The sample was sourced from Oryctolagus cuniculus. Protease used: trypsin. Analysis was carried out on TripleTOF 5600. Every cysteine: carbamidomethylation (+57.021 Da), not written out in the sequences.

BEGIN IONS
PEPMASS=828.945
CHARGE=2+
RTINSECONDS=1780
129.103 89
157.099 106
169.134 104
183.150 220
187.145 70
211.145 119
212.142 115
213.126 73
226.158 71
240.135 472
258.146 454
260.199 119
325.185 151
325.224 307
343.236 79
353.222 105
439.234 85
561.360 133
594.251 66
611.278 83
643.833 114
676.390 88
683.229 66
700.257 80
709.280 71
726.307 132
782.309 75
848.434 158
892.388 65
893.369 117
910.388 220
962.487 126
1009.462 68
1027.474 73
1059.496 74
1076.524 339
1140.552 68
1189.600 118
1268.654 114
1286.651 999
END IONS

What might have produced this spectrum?
VGTIPINNGDDTTVIK (confident, 99%)

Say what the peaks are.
{"260.199": "y2", "561.360": "y5", "676.390": "y6", "848.434": "y8", "962.487": "y9", "1076.524": "y10", "1189.600": "y11", "1286.651": "y12", "643.833": "y12(2+)", "157.099": "b2", "258.146": "b3", "1059.496": "y10-17", "1268.654": "y12-18", "240.135": "b3-18", "353.222": "b4-18", "129.103": "a2", "183.150": "int. IP-28", "211.145": "int. IP", "439.234": "int. PINN", "611.278": "int. PINNGD"}

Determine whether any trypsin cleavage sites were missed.
No.